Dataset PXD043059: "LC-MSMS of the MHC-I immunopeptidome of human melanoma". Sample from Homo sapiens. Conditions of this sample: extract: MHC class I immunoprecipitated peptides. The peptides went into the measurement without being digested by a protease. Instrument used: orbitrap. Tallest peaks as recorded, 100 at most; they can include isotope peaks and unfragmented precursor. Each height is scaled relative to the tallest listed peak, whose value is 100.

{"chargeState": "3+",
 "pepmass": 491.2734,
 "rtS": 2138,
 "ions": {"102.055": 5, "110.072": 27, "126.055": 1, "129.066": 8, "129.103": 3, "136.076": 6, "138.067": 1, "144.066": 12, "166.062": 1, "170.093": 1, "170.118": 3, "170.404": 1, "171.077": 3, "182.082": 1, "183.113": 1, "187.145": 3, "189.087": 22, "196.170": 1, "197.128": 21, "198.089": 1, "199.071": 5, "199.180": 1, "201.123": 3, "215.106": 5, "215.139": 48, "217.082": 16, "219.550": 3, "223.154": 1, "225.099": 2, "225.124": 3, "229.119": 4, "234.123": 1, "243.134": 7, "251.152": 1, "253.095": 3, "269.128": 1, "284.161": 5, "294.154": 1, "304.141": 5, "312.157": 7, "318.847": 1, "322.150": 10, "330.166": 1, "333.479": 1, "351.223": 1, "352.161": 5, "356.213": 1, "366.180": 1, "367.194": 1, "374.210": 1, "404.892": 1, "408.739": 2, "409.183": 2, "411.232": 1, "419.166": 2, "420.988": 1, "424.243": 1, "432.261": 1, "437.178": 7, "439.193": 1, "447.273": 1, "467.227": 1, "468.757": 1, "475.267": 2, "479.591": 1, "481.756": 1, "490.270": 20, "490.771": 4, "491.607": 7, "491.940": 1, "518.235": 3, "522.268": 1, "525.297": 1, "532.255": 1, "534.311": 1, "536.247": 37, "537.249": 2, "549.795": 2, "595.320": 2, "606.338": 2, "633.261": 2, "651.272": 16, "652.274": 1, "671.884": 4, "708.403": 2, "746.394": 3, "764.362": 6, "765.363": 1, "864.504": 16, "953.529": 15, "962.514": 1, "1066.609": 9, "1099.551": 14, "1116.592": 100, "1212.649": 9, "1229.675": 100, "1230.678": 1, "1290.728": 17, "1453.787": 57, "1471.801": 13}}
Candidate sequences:
1) EIIHDRIKREY - high
Molecular formula: C65H106N20O19
Backbone bonds with an ion: 8 of 10
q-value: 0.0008
Source protein: Ribosome-releasing factor 2, mitochondrial (GFM2, Q969S9)
Protein's organism: Homo sapiens
Measured neutral mass: 1470.798 Da
Order not fixed by the main ion series: H4-D5, R9-E10
Ion assignments:
1229.68  y9
1116.59  y8
215.14  a2
110.07  immonium H
1290.73  b10
864.50  y6
1471.80  precursor
1212.65  y9-NH3
243.13  b2
136.08  immonium Y
102.06  a1
671.88  y10²⁺
225.12  b2-H2O
253.10  internal-HD
746.39  b6-H2O
475.27  b4-H2O
708.40  y5
595.32  y4
549.80  y8-H2O²⁺
225.10  internal-HD-CO
606.34  y9-H2O²⁺
251.15  internal-IH
962.51  y7-NH3
223.15  internal-IH-CO
366.18  internal-IHD
467.23  y3
182.08  y1
481.76  y7-NH3²⁺
1230.68  y9 13C
424.24  y6-NH3²⁺